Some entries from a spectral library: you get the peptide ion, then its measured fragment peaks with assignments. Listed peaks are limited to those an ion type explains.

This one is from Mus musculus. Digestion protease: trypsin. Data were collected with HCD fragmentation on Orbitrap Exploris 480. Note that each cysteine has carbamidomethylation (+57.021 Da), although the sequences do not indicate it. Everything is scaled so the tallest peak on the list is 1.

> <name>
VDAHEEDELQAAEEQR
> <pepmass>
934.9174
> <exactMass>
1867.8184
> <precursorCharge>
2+
Product m/z,RelativeIntensity,annotation
1694.704,0.075,b15
1583.702,0.061,y13
1446.638,0.801,y12
1428.631,0.084,y12-H2O
1317.597,0.737,y11
1308.573,0.114,b12
1300.575,0.077,y11-NH3
1237.526,0.213,b11
1188.545,0.369,y10
1166.494,0.244,b10
1073.521,0.326,y9
1038.441,0.229,b9
944.470,0.286,y8
925.904,0.556,precursor-H2O²⁺
925.348,0.343,b8
885.375,0.201,y15²⁺
831.397,0.420,y7
827.870,1.000,y14²⁺
819.352,0.086,y14-NH3²⁺
818.872,0.113,y14-H2O²⁺
796.312,0.265,b7
792.355,0.555,y13²⁺
703.339,0.523,y6
681.284,0.263,b6
632.301,0.283,y5
561.263,0.195,y4
552.244,0.441,b5
432.220,0.163,y3
423.199,0.375,b4
395.204,0.352,a4
338.145,0.103,internal AHE
303.178,0.218,y2
267.109,0.073,internal HE
209.103,0.179,internal AH
175.119,0.138,y1
110.071,0.231,immonium H
How sure: 0.99

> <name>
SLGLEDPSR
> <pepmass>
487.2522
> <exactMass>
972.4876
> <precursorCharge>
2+
Product m/z,RelativeIntensity,annotation
868.442,0.066,y8-H2O
773.380,1.000,y7
716.361,0.074,y6
615.310,0.081,b6
603.272,0.200,y5
474.235,0.116,y4
359.204,0.370,y3
258.145,0.157,b3
201.123,0.322,b2
183.113,0.126,b2-H2O
175.119,0.242,y1
173.129,0.877,a2
How sure: 0.99

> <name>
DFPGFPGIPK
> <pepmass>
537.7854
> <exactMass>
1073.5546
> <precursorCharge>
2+
Product m/z,RelativeIntensity,annotation
812.466,0.463,y8
715.416,0.289,y7
658.396,0.063,y6
569.310,0.309,internal PGFPGI
511.322,0.210,y5
456.223,0.081,internal PGFPG
406.738,1.000,y8²⁺
302.150,0.140,internal FPG
263.102,0.067,b2
244.165,0.473,y2
235.108,0.759,a2
226.156,0.075,y2-H2O
155.082,0.195,internal PG
147.113,0.181,y1
130.086,0.066,y1-NH3
129.103,0.158,y1-H2O
120.081,0.363,immonium F
How sure: 0.99